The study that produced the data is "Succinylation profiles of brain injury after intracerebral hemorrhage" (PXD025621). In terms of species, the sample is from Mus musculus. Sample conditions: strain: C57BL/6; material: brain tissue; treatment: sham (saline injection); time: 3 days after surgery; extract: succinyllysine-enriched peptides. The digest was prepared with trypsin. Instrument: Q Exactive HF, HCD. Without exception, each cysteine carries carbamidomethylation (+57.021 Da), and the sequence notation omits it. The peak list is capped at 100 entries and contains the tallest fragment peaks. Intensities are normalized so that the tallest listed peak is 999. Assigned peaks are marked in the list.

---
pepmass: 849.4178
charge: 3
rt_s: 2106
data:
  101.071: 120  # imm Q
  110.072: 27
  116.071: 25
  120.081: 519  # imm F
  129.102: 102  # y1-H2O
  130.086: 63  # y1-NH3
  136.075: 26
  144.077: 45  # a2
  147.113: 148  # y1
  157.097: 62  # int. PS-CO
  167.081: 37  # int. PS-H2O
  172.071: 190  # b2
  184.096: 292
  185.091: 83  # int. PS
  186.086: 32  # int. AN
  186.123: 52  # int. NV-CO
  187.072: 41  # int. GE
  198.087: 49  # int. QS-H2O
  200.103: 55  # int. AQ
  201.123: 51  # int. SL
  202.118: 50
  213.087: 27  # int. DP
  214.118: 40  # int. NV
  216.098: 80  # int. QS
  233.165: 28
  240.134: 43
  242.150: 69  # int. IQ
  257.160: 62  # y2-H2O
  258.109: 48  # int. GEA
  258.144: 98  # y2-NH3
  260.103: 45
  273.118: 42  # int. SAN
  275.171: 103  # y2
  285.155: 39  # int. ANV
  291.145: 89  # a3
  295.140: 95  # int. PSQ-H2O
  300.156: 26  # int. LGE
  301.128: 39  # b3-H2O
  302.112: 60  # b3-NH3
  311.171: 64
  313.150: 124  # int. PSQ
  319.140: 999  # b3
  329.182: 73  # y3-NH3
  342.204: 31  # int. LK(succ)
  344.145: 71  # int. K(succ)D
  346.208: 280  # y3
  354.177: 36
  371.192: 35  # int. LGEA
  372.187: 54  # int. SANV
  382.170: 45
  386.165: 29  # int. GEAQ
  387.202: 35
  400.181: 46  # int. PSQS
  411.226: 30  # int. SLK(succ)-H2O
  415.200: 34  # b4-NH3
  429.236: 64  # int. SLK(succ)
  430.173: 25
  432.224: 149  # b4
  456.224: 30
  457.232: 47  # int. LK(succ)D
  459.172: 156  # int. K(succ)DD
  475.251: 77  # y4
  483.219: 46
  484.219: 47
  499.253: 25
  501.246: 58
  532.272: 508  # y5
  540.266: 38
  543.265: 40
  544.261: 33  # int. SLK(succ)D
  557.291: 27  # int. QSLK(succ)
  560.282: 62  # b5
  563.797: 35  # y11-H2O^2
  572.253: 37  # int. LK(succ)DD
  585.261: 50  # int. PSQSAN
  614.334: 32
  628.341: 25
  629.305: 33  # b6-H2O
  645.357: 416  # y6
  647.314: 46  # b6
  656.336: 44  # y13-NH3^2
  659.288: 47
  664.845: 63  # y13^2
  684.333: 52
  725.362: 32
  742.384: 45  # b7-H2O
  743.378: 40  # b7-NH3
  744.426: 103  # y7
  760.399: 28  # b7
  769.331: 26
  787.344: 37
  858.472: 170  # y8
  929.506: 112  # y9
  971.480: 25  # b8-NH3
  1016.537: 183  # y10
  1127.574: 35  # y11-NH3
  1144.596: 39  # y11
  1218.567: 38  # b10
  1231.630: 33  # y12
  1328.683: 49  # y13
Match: NGFIQSLK(succ)DDPSQSANVLGEAQK (very strong)
Modified residues: succinylation on K8
Calculated monoisotopic mass: 2545.2296 Da
Explained intensity: 85%
Protein's organism: Staphylococcus aureus
Measured neutral mass: 2545.232 Da